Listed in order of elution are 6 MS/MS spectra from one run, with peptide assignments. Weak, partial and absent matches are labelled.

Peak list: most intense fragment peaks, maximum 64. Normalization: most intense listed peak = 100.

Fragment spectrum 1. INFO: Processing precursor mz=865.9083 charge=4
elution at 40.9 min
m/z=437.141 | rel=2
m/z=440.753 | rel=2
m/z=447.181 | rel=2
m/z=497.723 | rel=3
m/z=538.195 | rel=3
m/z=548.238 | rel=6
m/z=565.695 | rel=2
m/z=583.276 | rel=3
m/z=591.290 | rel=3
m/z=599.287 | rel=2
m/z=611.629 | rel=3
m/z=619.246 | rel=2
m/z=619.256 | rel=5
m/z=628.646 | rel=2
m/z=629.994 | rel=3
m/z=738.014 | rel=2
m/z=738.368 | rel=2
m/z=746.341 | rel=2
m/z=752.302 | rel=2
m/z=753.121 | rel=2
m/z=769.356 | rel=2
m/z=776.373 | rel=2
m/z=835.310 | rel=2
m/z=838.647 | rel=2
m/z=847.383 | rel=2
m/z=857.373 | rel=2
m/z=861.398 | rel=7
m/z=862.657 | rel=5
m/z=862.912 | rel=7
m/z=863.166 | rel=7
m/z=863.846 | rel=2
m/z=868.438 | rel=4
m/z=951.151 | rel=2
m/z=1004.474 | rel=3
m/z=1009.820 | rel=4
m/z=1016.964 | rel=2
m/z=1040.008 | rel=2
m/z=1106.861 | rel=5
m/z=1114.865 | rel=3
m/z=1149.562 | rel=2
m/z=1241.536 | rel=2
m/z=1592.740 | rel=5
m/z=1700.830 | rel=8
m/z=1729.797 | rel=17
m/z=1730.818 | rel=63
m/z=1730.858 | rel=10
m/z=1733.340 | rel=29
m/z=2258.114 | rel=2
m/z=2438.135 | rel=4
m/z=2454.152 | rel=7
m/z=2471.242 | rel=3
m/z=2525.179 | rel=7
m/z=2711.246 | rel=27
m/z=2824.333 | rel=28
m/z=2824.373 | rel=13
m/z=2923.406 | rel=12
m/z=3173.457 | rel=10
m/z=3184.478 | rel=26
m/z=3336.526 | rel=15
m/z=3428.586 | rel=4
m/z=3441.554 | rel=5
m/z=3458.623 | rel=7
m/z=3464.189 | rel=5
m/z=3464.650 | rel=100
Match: FEC[Carbamidomethyl]TVIDAAQNGVMDSSSRPNADDSTLRTFR (prob. 90%)
Peaks accounted for:
m/z=437.141 | rel=2 | label=unknown
m/z=440.753 | rel=2 | label=y7++
m/z=447.181 | rel=2 | label=unknown
m/z=497.723 | rel=3 | label=unknown
m/z=538.195 | rel=3 | label=b4+
m/z=548.238 | rel=6 | label=unknown
m/z=565.695 | rel=2 | label=unknown
m/z=583.276 | rel=3 | label=unknown
m/z=591.290 | rel=3 | label=y10++
m/z=599.287 | rel=2 | label=unknown
m/z=611.629 | rel=3 | label=unknown
m/z=619.246 | rel=2 | label=unknown
m/z=619.256 | rel=5 | label=b5-H2O+
m/z=628.646 | rel=2 | label=unknown
m/z=629.994 | rel=3 | label=unknown
m/z=738.014 | rel=2 | label=y20+++
m/z=738.368 | rel=2 | label=unknown
m/z=746.341 | rel=2 | label=unknown
m/z=752.302 | rel=2 | label=unknown
m/z=753.121 | rel=2 | label=unknown
m/z=769.356 | rel=2 | label=unknown
m/z=776.373 | rel=2 | label=unknown
m/z=835.310 | rel=2 | label=unknown
m/z=838.647 | rel=2 | label=unknown
m/z=847.383 | rel=2 | label=unknown
m/z=857.373 | rel=2 | label=unknown
m/z=861.398 | rel=7 | label=precursor-H2O++++
m/z=862.657 | rel=5 | label=unknown
m/z=862.912 | rel=7 | label=unknown
m/z=863.166 | rel=7 | label=unknown
m/z=863.846 | rel=2 | label=unknown
m/z=868.438 | rel=4 | label=unknown
m/z=951.151 | rel=2 | label=unknown
m/z=1004.474 | rel=3 | label=unknown
m/z=1009.820 | rel=4 | label=unknown
m/z=1016.964 | rel=2 | label=unknown
m/z=1040.008 | rel=2 | label=unknown
m/z=1106.861 | rel=5 | label=unknown
m/z=1114.865 | rel=3 | label=unknown
m/z=1149.562 | rel=2 | label=unknown
m/z=1241.536 | rel=2 | label=unknown
m/z=1592.740 | rel=5 | label=y29++
m/z=1700.830 | rel=8 | label=unknown
m/z=1729.797 | rel=17 | label=unknown
m/z=1730.818 | rel=63 | label=unknown
m/z=1730.858 | rel=10 | label=unknown
m/z=1733.340 | rel=29 | label=unknown
m/z=2258.114 | rel=2 | label=unknown
m/z=2438.135 | rel=4 | label=unknown
m/z=2454.152 | rel=7 | label=y22+
m/z=2471.242 | rel=3 | label=unknown
m/z=2525.179 | rel=7 | label=y23+
m/z=2711.246 | rel=27 | label=y25+
m/z=2824.333 | rel=28 | label=y26+
m/z=2824.373 | rel=13 | label=unknown
m/z=2923.406 | rel=12 | label=y27+
m/z=3173.457 | rel=10 | label=unknown
m/z=3184.478 | rel=26 | label=y29+
m/z=3336.526 | rel=15 | label=unknown
m/z=3428.586 | rel=4 | label=unknown
m/z=3441.554 | rel=5 | label=unknown
m/z=3458.623 | rel=7 | label=unknown
m/z=3464.189 | rel=5 | label=unknown
m/z=3464.650 | rel=100 | label=unknown

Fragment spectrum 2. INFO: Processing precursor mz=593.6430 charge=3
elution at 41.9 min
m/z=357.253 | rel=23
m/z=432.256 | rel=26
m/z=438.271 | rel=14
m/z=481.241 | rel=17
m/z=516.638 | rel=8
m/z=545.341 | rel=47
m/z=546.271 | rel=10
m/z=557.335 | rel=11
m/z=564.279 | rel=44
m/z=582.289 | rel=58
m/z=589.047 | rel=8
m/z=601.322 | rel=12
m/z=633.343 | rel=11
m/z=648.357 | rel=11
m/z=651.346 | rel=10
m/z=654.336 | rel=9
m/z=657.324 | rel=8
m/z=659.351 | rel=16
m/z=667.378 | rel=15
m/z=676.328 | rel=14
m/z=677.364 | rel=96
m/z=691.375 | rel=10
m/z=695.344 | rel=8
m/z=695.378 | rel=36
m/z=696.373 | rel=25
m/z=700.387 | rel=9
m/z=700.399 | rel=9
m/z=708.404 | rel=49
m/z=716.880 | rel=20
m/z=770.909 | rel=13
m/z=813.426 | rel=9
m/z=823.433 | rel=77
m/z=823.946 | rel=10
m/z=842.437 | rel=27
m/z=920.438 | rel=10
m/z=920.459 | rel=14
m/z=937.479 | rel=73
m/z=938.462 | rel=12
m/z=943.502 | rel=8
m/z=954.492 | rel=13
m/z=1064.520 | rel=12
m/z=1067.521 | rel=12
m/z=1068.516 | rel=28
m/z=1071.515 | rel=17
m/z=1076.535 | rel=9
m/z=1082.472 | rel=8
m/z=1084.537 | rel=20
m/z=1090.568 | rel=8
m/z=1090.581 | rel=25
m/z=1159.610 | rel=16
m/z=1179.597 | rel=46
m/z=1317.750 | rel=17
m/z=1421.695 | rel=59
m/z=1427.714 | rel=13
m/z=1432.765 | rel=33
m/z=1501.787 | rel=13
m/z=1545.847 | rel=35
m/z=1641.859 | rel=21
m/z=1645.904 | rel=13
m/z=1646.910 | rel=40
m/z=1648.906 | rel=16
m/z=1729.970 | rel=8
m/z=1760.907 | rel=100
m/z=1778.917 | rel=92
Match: HTLETIFNDYIEKR (prob. 99%)
Peaks accounted for:
m/z=357.253 | rel=23 | label=unknown
m/z=432.256 | rel=26 | label=y3+
m/z=438.271 | rel=14 | label=unknown
m/z=481.241 | rel=17 | label=b4+
m/z=516.638 | rel=8 | label=unknown
m/z=545.341 | rel=47 | label=y4+
m/z=546.271 | rel=10 | label=unknown
m/z=557.335 | rel=11 | label=unknown
m/z=564.279 | rel=44 | label=b5-H2O+
m/z=582.289 | rel=58 | label=b5+
m/z=589.047 | rel=8 | label=unknown
m/z=601.322 | rel=12 | label=unknown
m/z=633.343 | rel=11 | label=unknown
m/z=648.357 | rel=11 | label=unknown
m/z=651.346 | rel=10 | label=unknown
m/z=654.336 | rel=9 | label=unknown
m/z=657.324 | rel=8 | label=unknown
m/z=659.351 | rel=16 | label=unknown
m/z=667.378 | rel=15 | label=a6+
m/z=676.328 | rel=14 | label=unknown
m/z=677.364 | rel=96 | label=b6-H2O+
m/z=691.375 | rel=10 | label=y5-NH3+
m/z=695.344 | rel=8 | label=unknown
m/z=695.378 | rel=36 | label=b6+
m/z=696.373 | rel=25 | label=unknown
m/z=700.387 | rel=9 | label=unknown
m/z=700.399 | rel=9 | label=unknown
m/z=708.404 | rel=49 | label=y5+
m/z=716.880 | rel=20 | label=unknown
m/z=770.909 | rel=13 | label=y12++
m/z=813.426 | rel=9 | label=unknown
m/z=823.433 | rel=77 | label=y6+
m/z=823.946 | rel=10 | label=unknown
m/z=842.437 | rel=27 | label=b7+
m/z=920.438 | rel=10 | label=y7-NH3+
m/z=920.459 | rel=14 | label=unknown
m/z=937.479 | rel=73 | label=y7+
m/z=938.462 | rel=12 | label=b8-H2O+
m/z=943.502 | rel=8 | label=unknown
m/z=954.492 | rel=13 | label=unknown
m/z=1064.520 | rel=12 | label=unknown
m/z=1067.521 | rel=12 | label=y8-NH3+
m/z=1068.516 | rel=28 | label=unknown
m/z=1071.515 | rel=17 | label=b9+
m/z=1076.535 | rel=9 | label=unknown
m/z=1082.472 | rel=8 | label=unknown
m/z=1084.537 | rel=20 | label=y8+
m/z=1090.568 | rel=8 | label=unknown
m/z=1090.581 | rel=25 | label=unknown
m/z=1159.610 | rel=16 | label=unknown
m/z=1179.597 | rel=46 | label=y9-H2O+
m/z=1317.750 | rel=17 | label=unknown
m/z=1421.695 | rel=59 | label=unknown
m/z=1427.714 | rel=13 | label=y11+
m/z=1432.765 | rel=33 | label=unknown
m/z=1501.787 | rel=13 | label=unknown
m/z=1545.847 | rel=35 | label=unknown
m/z=1641.859 | rel=21 | label=y13+
m/z=1645.904 | rel=13 | label=unknown
m/z=1646.910 | rel=40 | label=unknown
m/z=1648.906 | rel=16 | label=unknown
m/z=1729.970 | rel=8 | label=unknown
m/z=1760.907 | rel=100 | label=unknown
m/z=1778.917 | rel=92 | label=precursor+

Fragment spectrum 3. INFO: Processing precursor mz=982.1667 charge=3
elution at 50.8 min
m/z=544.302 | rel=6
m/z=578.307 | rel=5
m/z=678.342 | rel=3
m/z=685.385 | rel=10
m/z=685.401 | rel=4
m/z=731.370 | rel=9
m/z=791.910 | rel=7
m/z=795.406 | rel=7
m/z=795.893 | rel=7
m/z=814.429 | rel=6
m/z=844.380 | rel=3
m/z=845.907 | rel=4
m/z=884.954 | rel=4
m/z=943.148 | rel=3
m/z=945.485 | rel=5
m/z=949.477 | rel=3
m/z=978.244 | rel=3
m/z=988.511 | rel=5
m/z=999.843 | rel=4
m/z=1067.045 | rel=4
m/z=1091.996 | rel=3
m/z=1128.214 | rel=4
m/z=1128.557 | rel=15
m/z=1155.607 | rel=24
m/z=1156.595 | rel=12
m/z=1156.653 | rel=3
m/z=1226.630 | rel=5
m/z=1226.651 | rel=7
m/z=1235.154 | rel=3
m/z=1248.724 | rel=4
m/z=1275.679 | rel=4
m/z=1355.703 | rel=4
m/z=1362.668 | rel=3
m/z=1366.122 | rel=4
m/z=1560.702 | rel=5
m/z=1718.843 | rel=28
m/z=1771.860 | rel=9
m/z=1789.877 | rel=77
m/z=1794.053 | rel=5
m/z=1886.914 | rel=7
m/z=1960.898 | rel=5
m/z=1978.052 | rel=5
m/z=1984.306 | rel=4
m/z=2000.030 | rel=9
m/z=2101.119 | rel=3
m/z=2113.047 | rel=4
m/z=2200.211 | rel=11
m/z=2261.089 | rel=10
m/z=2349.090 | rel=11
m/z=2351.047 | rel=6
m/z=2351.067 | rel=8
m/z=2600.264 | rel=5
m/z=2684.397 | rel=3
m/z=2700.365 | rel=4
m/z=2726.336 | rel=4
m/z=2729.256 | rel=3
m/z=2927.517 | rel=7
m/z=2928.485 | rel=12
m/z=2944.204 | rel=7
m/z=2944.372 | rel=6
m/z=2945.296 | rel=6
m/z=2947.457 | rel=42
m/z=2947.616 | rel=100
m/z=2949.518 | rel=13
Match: FPDAEGNIKNYIVQEAPIMEPELQAK (prob. 90%)
Peaks accounted for:
m/z=544.302 | rel=6 | label=unknown
m/z=578.307 | rel=5 | label=y10++
m/z=678.342 | rel=3 | label=y12++
m/z=685.385 | rel=10 | label=y6+
m/z=685.401 | rel=4 | label=unknown
m/z=731.370 | rel=9 | label=b13++
m/z=791.910 | rel=7 | label=y14++
m/z=795.406 | rel=7 | label=b14++
m/z=795.893 | rel=7 | label=unknown
m/z=814.429 | rel=6 | label=y7+
m/z=844.380 | rel=3 | label=b8+
m/z=845.907 | rel=4 | label=unknown
m/z=884.954 | rel=4 | label=unknown
m/z=943.148 | rel=3 | label=unknown
m/z=945.485 | rel=5 | label=y8+
m/z=949.477 | rel=3 | label=unknown
m/z=978.244 | rel=3 | label=unknown
m/z=988.511 | rel=5 | label=unknown
m/z=999.843 | rel=4 | label=unknown
m/z=1067.045 | rel=4 | label=unknown
m/z=1091.996 | rel=3 | label=unknown
m/z=1128.214 | rel=4 | label=unknown
m/z=1128.557 | rel=15 | label=unknown
m/z=1155.607 | rel=24 | label=y10+
m/z=1156.595 | rel=12 | label=unknown
m/z=1156.653 | rel=3 | label=unknown
m/z=1226.630 | rel=5 | label=unknown
m/z=1226.651 | rel=7 | label=y11+
m/z=1235.154 | rel=3 | label=unknown
m/z=1248.724 | rel=4 | label=unknown
m/z=1275.679 | rel=4 | label=unknown
m/z=1355.703 | rel=4 | label=y12+
m/z=1362.668 | rel=3 | label=b12+
m/z=1366.122 | rel=4 | label=unknown
m/z=1560.702 | rel=5 | label=unknown
m/z=1718.843 | rel=28 | label=b15+
m/z=1771.860 | rel=9 | label=b16-H2O+
m/z=1789.877 | rel=77 | label=b16+
m/z=1794.053 | rel=5 | label=unknown
m/z=1886.914 | rel=7 | label=b17+
m/z=1960.898 | rel=5 | label=unknown
m/z=1978.052 | rel=5 | label=unknown
m/z=1984.306 | rel=4 | label=unknown
m/z=2000.030 | rel=9 | label=b18+
m/z=2101.119 | rel=3 | label=y18+
m/z=2113.047 | rel=4 | label=b19-H2O+
m/z=2200.211 | rel=11 | label=unknown
m/z=2261.089 | rel=10 | label=unknown
m/z=2349.090 | rel=11 | label=unknown
m/z=2351.047 | rel=6 | label=unknown
m/z=2351.067 | rel=8 | label=unknown
m/z=2600.264 | rel=5 | label=unknown
m/z=2684.397 | rel=3 | label=unknown
m/z=2700.365 | rel=4 | label=y24+
m/z=2726.336 | rel=4 | label=unknown
m/z=2729.256 | rel=3 | label=unknown
m/z=2927.517 | rel=7 | label=unknown
m/z=2928.485 | rel=12 | label=unknown
m/z=2944.204 | rel=7 | label=unknown
m/z=2944.372 | rel=6 | label=unknown
m/z=2945.296 | rel=6 | label=unknown
m/z=2947.457 | rel=42 | label=unknown
m/z=2947.616 | rel=100 | label=unknown
m/z=2949.518 | rel=13 | label=unknown

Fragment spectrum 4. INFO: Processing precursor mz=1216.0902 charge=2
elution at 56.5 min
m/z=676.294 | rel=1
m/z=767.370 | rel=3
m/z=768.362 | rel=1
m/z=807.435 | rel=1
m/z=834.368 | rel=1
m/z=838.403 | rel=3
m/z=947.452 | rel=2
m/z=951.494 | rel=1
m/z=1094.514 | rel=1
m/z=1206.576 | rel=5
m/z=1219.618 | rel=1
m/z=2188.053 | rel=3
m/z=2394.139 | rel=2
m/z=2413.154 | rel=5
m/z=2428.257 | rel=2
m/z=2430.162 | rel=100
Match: NEFGIDTGIFPAPNSESVAFYR (prob. 60%)
Peaks accounted for:
m/z=676.294 | rel=1 | label=b6+
m/z=767.370 | rel=3 | label=unknown
m/z=768.362 | rel=1 | label=unknown
m/z=807.435 | rel=1 | label=unknown
m/z=834.368 | rel=1 | label=b8+
m/z=838.403 | rel=3 | label=unknown
m/z=947.452 | rel=2 | label=b9+
m/z=951.494 | rel=1 | label=unknown
m/z=1094.514 | rel=1 | label=b10+
m/z=1206.576 | rel=5 | label=unknown
m/z=1219.618 | rel=1 | label=unknown
m/z=2188.053 | rel=3 | label=y20+
m/z=2394.139 | rel=2 | label=unknown
m/z=2413.154 | rel=5 | label=unknown
m/z=2428.257 | rel=2 | label=unknown
m/z=2430.162 | rel=100 | label=unknown

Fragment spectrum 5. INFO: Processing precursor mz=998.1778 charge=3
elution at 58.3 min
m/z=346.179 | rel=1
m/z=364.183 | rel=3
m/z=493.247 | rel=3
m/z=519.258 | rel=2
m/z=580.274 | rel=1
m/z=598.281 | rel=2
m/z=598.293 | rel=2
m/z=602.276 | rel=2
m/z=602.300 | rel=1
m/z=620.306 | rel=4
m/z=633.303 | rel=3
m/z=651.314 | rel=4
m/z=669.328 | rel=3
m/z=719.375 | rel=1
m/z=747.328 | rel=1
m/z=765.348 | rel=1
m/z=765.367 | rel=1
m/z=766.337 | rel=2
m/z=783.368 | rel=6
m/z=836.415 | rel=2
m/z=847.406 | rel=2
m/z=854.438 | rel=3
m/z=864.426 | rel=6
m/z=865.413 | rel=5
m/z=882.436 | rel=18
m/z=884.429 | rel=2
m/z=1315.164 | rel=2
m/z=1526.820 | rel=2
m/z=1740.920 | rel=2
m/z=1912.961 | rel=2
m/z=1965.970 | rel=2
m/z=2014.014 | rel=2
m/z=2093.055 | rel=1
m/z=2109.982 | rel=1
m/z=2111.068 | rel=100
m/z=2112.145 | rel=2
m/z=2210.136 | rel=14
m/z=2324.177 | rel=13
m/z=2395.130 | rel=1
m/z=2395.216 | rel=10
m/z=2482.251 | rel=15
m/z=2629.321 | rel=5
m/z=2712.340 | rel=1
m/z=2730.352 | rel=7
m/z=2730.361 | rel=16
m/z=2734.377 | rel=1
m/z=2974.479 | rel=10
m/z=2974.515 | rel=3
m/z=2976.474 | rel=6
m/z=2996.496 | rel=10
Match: YVTFSANVPTGDVDYLMVRPMGTFAIK (prob. 90%)
Peaks accounted for:
m/z=346.179 | rel=1 | label=b3-H2O+
m/z=364.183 | rel=3 | label=b3+
m/z=493.247 | rel=3 | label=b4-H2O+
m/z=519.258 | rel=2 | label=unknown
m/z=580.274 | rel=1 | label=b5-H2O+
m/z=598.281 | rel=2 | label=unknown
m/z=598.293 | rel=2 | label=b5+
m/z=602.276 | rel=2 | label=unknown
m/z=602.300 | rel=1 | label=unknown
m/z=620.306 | rel=4 | label=unknown
m/z=633.303 | rel=3 | label=unknown
m/z=651.314 | rel=4 | label=b6-H2O+
m/z=669.328 | rel=3 | label=b6+
m/z=719.375 | rel=1 | label=unknown
m/z=747.328 | rel=1 | label=unknown
m/z=765.348 | rel=1 | label=unknown
m/z=765.367 | rel=1 | label=unknown
m/z=766.337 | rel=2 | label=b7-NH3+
m/z=783.368 | rel=6 | label=b7+
m/z=836.415 | rel=2 | label=unknown
m/z=847.406 | rel=2 | label=unknown
m/z=854.438 | rel=3 | label=a8+
m/z=864.426 | rel=6 | label=b8-H2O+
m/z=865.413 | rel=5 | label=b8-NH3+
m/z=882.436 | rel=18 | label=b8+
m/z=884.429 | rel=2 | label=unknown
m/z=1315.164 | rel=2 | label=y24++
m/z=1526.820 | rel=2 | label=y13+
m/z=1740.920 | rel=2 | label=y15+
m/z=1912.961 | rel=2 | label=y17+
m/z=1965.970 | rel=2 | label=unknown
m/z=2014.014 | rel=2 | label=y18+
m/z=2093.055 | rel=1 | label=y19-H2O+
m/z=2109.982 | rel=1 | label=unknown
m/z=2111.068 | rel=100 | label=y19+
m/z=2112.145 | rel=2 | label=unknown
m/z=2210.136 | rel=14 | label=y20+
m/z=2324.177 | rel=13 | label=y21+
m/z=2395.130 | rel=1 | label=unknown
m/z=2395.216 | rel=10 | label=y22+
m/z=2482.251 | rel=15 | label=y23+
m/z=2629.321 | rel=5 | label=y24+
m/z=2712.340 | rel=1 | label=y25-H2O+
m/z=2730.352 | rel=7 | label=unknown
m/z=2730.361 | rel=16 | label=y25+
m/z=2734.377 | rel=1 | label=unknown
m/z=2974.479 | rel=10 | label=unknown
m/z=2974.515 | rel=3 | label=unknown
m/z=2976.474 | rel=6 | label=unknown
m/z=2996.496 | rel=10 | label=unknown

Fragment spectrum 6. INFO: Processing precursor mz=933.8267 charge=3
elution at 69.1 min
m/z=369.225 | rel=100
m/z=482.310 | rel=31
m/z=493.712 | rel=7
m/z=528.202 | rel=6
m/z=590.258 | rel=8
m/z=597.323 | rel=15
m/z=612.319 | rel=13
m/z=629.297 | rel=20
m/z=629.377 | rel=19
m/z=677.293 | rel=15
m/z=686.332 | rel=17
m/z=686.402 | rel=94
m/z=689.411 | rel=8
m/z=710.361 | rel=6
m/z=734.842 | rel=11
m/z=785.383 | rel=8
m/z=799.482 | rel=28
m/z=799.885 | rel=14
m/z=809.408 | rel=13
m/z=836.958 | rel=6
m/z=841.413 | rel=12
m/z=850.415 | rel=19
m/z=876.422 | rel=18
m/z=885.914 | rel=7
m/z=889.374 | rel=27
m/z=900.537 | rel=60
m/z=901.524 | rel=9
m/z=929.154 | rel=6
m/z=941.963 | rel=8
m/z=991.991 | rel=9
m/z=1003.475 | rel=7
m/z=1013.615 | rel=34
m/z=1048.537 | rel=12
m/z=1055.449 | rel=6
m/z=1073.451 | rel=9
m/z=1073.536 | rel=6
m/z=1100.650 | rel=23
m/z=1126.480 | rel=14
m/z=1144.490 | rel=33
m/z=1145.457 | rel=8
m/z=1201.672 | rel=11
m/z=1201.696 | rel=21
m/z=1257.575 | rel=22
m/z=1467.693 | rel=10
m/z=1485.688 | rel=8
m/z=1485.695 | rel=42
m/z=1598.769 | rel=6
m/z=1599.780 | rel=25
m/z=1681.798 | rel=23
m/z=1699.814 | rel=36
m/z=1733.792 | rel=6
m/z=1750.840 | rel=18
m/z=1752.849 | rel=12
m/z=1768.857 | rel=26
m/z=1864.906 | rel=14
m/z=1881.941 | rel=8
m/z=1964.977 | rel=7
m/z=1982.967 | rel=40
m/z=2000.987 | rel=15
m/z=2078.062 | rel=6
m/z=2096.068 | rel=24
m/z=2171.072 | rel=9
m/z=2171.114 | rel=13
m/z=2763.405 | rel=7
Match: IGM[Oxidation]GTNSPDPSALLDLTSLTLGFLPPR (prob. 50%); else IGM[Oxidation]GTNSPDPSAILDLTSLTLGFLPPR (prob. 50%)
Mass alone cannot separate the I and L versions.
Peaks accounted for, assuming the first:
m/z=369.225 | rel=100 | label=y3+
m/z=482.310 | rel=31 | label=y4+
m/z=493.712 | rel=7 | label=unknown
m/z=528.202 | rel=6 | label=unknown
m/z=590.258 | rel=8 | label=b6+
m/z=597.323 | rel=15 | label=internal PSALLD
m/z=612.319 | rel=13 | label=unknown
m/z=629.297 | rel=20 | label=unknown
m/z=629.377 | rel=19 | label=y5+
m/z=677.293 | rel=15 | label=b7+
m/z=686.332 | rel=17 | label=unknown
m/z=686.402 | rel=94 | label=y6+
m/z=689.411 | rel=8 | label=unknown
m/z=710.361 | rel=6 | label=unknown
m/z=734.842 | rel=11 | label=unknown
m/z=785.383 | rel=8 | label=unknown
m/z=799.482 | rel=28 | label=y7+
m/z=799.885 | rel=14 | label=unknown
m/z=809.408 | rel=13 | label=unknown
m/z=836.958 | rel=6 | label=unknown
m/z=841.413 | rel=12 | label=unknown
m/z=850.415 | rel=19 | label=unknown
m/z=876.422 | rel=18 | label=unknown
m/z=885.914 | rel=7 | label=unknown
m/z=889.374 | rel=27 | label=b9+
m/z=900.537 | rel=60 | label=y8+
m/z=901.524 | rel=9 | label=unknown
m/z=929.154 | rel=6 | label=unknown
m/z=941.963 | rel=8 | label=unknown
m/z=991.991 | rel=9 | label=unknown
m/z=1003.475 | rel=7 | label=unknown
m/z=1013.615 | rel=34 | label=y9+
m/z=1048.537 | rel=12 | label=unknown
m/z=1055.449 | rel=6 | label=b11-H2O+
m/z=1073.451 | rel=9 | label=b11+
m/z=1073.536 | rel=6 | label=unknown
m/z=1100.650 | rel=23 | label=y10+
m/z=1126.480 | rel=14 | label=b12-H2O+
m/z=1144.490 | rel=33 | label=b12+
m/z=1145.457 | rel=8 | label=unknown
m/z=1201.672 | rel=11 | label=unknown
m/z=1201.696 | rel=21 | label=y11+
m/z=1257.575 | rel=22 | label=b13+
m/z=1467.693 | rel=10 | label=b15-H2O+
m/z=1485.688 | rel=8 | label=b15+
m/z=1485.695 | rel=42 | label=unknown
m/z=1598.769 | rel=6 | label=b16+
m/z=1599.780 | rel=25 | label=unknown
m/z=1681.798 | rel=23 | label=b17-H2O+
m/z=1699.814 | rel=36 | label=b17+
m/z=1733.792 | rel=6 | label=unknown
m/z=1750.840 | rel=18 | label=unknown
m/z=1752.849 | rel=12 | label=unknown
m/z=1768.857 | rel=26 | label=b18-H2O+
m/z=1864.906 | rel=14 | label=unknown
m/z=1881.941 | rel=8 | label=b19-H2O+
m/z=1964.977 | rel=7 | label=unknown
m/z=1982.967 | rel=40 | label=b20-H2O+
m/z=2000.987 | rel=15 | label=b20+
m/z=2078.062 | rel=6 | label=unknown
m/z=2096.068 | rel=24 | label=b21-H2O+
m/z=2171.072 | rel=9 | label=b22+
m/z=2171.114 | rel=13 | label=unknown
m/z=2763.405 | rel=7 | label=unknown

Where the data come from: The specimen is from Chryseobacterium nematophagum. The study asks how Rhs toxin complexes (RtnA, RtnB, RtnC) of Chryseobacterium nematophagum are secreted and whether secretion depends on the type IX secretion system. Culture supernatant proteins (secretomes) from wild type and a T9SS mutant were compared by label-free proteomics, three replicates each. Experimental condition: material: culture supernatant (secreted proteins); genotype: wild type; time: overnight culture; extract: TCA precipitation. The proteins underwent trypsin digestion. Instrument for these spectra: timsTOF HT.